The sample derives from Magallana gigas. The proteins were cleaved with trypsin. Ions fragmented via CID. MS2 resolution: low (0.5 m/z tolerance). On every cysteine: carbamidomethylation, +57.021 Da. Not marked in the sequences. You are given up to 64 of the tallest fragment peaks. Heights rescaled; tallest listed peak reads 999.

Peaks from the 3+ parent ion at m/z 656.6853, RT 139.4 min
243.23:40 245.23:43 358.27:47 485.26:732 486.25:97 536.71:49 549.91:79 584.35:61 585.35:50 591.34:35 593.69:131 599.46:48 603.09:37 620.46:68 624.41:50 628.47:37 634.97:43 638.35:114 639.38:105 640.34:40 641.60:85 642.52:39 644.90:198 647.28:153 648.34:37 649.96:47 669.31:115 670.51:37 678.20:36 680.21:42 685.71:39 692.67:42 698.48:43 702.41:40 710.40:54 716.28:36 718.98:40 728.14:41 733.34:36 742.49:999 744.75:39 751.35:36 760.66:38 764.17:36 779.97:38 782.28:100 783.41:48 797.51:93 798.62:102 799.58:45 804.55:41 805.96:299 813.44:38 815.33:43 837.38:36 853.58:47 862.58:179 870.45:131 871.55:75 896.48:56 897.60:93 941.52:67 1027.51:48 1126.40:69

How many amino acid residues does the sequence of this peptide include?
18 residues.

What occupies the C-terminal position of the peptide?
Arginine, i.e. R.

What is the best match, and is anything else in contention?
LMLPTILNMAGDNVPNVR (0.99)

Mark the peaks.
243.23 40 n/a
245.23 43 b2+
358.27 47 b3+
485.26 732 y4+
486.25 97 y4+ 13C
536.71 49 y10++
549.91 79 b10++
584.35 61 y5+
585.35 50 n/a
591.34 35 n/a
593.69 131 y11++
599.46 48 n/a
603.09 37 n/a
620.46 68 n/a
624.41 50 n/a
628.47 37 n/a
634.97 43 n/a
638.35 114 n/a
639.38 105 n/a
640.34 40 n/a
641.60 85 n/a
642.52 39 n/a
644.90 198 n/a
647.28 153 n/a
648.34 37 n/a
649.96 47 n/a
669.31 115 b6+
670.51 37 n/a
678.20 36 n/a
680.21 42 n/a
685.71 39 n/a
692.67 42 n/a
698.48 43 n/a
702.41 40 n/a
710.40 54 n/a
716.28 36 n/a
718.98 40 n/a
728.14 41 n/a
733.34 36 n/a
742.49 999 b14++
744.75 39 n/a
751.35 36 n/a
760.66 38 n/a
764.17 36 n/a
779.97 38 n/a
782.28 100 n/a
783.41 48 n/a
797.51 93 n/a
798.62 102 n/a
799.58 45 n/a
804.55 41 n/a
805.96 299 y15++
813.44 38 y7+
815.33 43 n/a
837.38 36 n/a
853.58 47 n/a
862.58 179 y16++
870.45 131 y8+
871.55 75 y8+ 13C
896.48 56 b8+
897.60 93 b17++
941.52 67 y9+
1027.51 48 b9+
1126.40 69 n/a

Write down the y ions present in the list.
y4, y5, y7, y8, y9, y10, y11, y15 and y16.